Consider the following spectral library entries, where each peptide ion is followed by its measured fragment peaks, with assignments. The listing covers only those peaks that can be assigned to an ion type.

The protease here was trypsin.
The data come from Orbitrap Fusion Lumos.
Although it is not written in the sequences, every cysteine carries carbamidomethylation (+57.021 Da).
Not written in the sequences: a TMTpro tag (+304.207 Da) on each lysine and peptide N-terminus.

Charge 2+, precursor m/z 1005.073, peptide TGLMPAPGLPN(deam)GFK
• Peak: 305.214 / 8 <tag ion>
• Peak: 406.262 / 13 <b1>
• Peak: 451.318 / 22 <y1>
• Peak: 463.283 / 22 <b2>
• Peak: 548.371 / 23 <a3>
• Peak: 576.367 / 83 <b3>
• Peak: 598.389 / 10 <y2>
• Peak: 655.409 / 84 <y3>
• Peak: 679.412 / 9 <a4>
• Peak: 707.407 / 100 <b4>
• Peak: 770.434 / 9 <y4>
• Peak: 804.460 / 7 <b5>
• Peak: 847.503 / 8 <a6>
• Peak: 867.488 / 76 <y5>
• Peak: 875.498 / 34 <b6>
• Peak: 1029.565 / 11 <b8>
• Peak: 1037.588 / 5 <y7>
• Peak: 1134.642 / 30 <y8>
• Peak: 1142.651 / 12 <b9>
• Peak: 1143.653 / 14 <b9 13C>
• Peak: 1302.739 / 9 <y10>
Conf.: 0.99

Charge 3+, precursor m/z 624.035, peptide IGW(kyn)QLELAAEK
• Peak: 305.214 / 44 <tag ion>
• Peak: 418.299 / 39 <b1>
• Peak: 451.319 / 100 <y1>
• Peak: 475.320 / 95 <b2>
• Peak: 562.347 / 19 <y2-H2O>
• Peak: 580.361 / 34 <y2>
• Peak: 651.402 / 40 <y3>
• Peak: 665.391 / 28 <b3>
• Peak: 722.436 / 31 <y4>
• Peak: 793.451 / 59 <b4>
• Peak: 835.515 / 13 <y5>
• Peak: 906.532 / 12 <b5>
• Peak: 1035.568 / 18 <b6>
Conf.: 0.90